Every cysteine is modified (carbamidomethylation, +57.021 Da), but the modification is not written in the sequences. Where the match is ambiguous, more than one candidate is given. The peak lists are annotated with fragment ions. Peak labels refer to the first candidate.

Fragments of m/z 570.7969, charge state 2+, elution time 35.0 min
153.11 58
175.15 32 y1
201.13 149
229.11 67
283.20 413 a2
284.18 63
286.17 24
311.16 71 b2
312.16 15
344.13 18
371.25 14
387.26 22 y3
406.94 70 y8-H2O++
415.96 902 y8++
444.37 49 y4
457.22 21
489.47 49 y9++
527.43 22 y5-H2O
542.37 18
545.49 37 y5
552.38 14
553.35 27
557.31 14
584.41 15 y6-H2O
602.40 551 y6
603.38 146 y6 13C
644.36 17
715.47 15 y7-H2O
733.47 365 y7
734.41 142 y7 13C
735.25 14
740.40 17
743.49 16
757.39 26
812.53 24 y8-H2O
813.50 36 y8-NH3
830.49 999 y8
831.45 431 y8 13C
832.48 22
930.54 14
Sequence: YFPMGTGLVR - 99%
Mods: none; Precursor mass error: -0.4 ppm; Backbone bonds with an ion: 8 of 9; Observed mass: 1139.579 Da; Order taken from the database: L8-V9

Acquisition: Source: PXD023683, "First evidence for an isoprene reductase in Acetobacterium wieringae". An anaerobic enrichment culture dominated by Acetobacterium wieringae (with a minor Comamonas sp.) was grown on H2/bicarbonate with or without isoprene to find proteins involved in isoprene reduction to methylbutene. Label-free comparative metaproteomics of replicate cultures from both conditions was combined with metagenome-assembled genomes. Enzymatic digestion was performed using trypsin. The spectra come from Orbitrap Fusion Lumos, and fragmentation was by HCD. Fragment tolerance: 0.5 m/z.